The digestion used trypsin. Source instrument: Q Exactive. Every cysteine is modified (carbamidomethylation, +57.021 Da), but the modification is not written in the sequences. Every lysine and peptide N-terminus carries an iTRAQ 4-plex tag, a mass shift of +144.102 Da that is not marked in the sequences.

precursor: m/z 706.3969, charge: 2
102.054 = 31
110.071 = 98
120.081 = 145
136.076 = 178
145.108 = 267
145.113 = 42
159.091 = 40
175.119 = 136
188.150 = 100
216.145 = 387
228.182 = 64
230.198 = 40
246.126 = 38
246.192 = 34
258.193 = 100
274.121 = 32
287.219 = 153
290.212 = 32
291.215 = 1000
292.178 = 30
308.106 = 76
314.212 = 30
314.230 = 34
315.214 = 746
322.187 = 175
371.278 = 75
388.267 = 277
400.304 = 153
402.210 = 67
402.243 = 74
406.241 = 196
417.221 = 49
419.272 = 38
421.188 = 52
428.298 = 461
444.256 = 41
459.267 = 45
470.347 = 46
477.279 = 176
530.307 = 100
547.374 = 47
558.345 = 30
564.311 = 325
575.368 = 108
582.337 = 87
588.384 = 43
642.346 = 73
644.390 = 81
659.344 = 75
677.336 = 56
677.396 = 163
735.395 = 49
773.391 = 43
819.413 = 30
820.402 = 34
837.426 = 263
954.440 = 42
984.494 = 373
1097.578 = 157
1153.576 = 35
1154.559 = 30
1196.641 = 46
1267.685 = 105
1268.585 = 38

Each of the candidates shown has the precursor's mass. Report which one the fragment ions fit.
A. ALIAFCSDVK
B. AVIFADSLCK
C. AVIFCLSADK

The answer is C, AVIFCLSADK.

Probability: 99%
Annotation: 120.081 Imm-F | 145.108 tag ion | 188.150 a(1) | 216.145 b(1) | 246.126 int(CL-CO) | 274.121 int(CL) | 287.219 a(2) | 291.215 y(1) | 308.106 int(FC) | 315.214 b(2) | 400.304 a(3) | 406.241 y(2) | 421.188 int(IFC) | 428.298 b(3) | 459.267 y(3)-H2O | 477.279 y(3) | 547.374 a(4) | 564.311 y(4) | 575.368 b(4) | 677.396 y(5) | 735.395 b(5) | 819.413 y(6)-H2O | 820.402 y(6)-NH3 | 837.426 y(6) | 984.494 y(7) | 1097.578 y(8) | 1196.641 y(9)